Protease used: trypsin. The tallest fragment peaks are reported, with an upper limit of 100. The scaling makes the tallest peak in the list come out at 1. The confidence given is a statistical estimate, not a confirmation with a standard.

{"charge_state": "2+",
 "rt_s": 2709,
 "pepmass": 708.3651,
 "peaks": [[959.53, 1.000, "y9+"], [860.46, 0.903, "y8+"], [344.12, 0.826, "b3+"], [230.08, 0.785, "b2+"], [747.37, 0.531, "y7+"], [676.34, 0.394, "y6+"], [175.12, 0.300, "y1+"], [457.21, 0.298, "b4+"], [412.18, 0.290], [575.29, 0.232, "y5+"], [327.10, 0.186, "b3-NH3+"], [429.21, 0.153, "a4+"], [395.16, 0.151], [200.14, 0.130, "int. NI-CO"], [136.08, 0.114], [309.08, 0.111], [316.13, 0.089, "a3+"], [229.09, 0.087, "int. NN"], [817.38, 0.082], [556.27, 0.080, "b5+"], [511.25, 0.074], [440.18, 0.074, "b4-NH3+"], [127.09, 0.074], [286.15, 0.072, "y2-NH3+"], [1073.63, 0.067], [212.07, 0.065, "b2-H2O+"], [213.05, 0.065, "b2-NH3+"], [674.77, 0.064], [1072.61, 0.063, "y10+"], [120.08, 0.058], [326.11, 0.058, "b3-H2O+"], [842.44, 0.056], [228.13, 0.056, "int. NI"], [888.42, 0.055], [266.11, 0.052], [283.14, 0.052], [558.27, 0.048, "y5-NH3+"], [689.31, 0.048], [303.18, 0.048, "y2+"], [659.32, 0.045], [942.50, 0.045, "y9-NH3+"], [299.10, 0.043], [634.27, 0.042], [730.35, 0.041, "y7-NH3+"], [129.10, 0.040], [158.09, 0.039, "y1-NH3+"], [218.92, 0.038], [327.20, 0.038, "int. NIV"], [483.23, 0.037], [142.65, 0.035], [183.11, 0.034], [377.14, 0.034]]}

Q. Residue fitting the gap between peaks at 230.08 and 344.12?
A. Between the peaks lies a gap of 114.04, matching asparagine (N), for which the residue mass is 114.04.

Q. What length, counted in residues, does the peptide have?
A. Length: 13 residues.

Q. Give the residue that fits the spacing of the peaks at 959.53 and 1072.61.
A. The match is leucine or isoleucine (L/I): gap 113.08, residue mass 113.08.

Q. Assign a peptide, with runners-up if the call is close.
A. DNNIVLATGSQQR 99%

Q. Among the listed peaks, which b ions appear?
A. b2, b3, b4 and b5.

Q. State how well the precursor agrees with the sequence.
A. With a calculated m/z of 708.3655, the error comes to -0.6 ppm.